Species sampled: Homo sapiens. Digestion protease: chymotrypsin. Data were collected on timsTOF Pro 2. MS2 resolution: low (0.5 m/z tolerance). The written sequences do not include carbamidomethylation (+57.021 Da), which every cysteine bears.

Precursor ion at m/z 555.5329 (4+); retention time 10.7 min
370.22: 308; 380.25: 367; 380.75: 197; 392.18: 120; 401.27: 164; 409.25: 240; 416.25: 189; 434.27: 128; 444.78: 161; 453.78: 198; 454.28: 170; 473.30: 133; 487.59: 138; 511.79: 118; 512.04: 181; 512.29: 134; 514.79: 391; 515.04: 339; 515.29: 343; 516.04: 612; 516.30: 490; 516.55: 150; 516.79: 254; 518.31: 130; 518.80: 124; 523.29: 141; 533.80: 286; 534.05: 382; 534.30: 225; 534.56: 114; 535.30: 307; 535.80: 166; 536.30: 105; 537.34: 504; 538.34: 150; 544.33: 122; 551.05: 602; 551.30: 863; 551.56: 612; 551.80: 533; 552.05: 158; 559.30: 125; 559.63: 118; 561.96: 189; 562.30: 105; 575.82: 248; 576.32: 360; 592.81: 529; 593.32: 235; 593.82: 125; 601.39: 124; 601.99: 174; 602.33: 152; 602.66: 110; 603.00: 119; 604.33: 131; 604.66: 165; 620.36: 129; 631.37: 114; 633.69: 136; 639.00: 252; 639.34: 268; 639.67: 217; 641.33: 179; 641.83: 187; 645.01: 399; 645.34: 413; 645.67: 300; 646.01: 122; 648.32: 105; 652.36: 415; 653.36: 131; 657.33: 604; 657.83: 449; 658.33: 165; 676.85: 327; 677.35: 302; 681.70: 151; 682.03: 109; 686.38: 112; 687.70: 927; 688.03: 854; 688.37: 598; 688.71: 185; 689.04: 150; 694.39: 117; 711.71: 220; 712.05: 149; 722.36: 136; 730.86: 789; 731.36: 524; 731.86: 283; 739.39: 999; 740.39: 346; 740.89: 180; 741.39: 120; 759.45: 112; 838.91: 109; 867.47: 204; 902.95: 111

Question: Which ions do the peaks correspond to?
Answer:
409.25,y3 +ARY
537.34,y4 +K
652.36,y5 +D
739.39,y6 +S
867.47,y7 +K
535.30,y9^2+ +MA
592.81,y10^2+ +D
657.33,y11^2+ +E
730.86,y12^2+ +F
416.25,b4
544.33,b5 +K
631.37,b6 +S
759.45,b7 +K
380.25,b7^2+
518.31,b9^2+ +FE
575.82,b10^2+ +D
641.33,b11^2+ +M
676.85,b12^2+ +A
740.89,b13^2+ +K
551.30,p-H2O^4+
538.34,y4 isotope
653.36,y5 isotope
740.39,y6 isotope

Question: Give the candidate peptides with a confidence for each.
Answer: SAKEKSKFEDMAKSDKARY
Conf.: 0.99

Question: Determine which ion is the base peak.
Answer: At m/z 739.39 the ion is y6, which denotes the last 6 residues (SDKARY), charge 1+.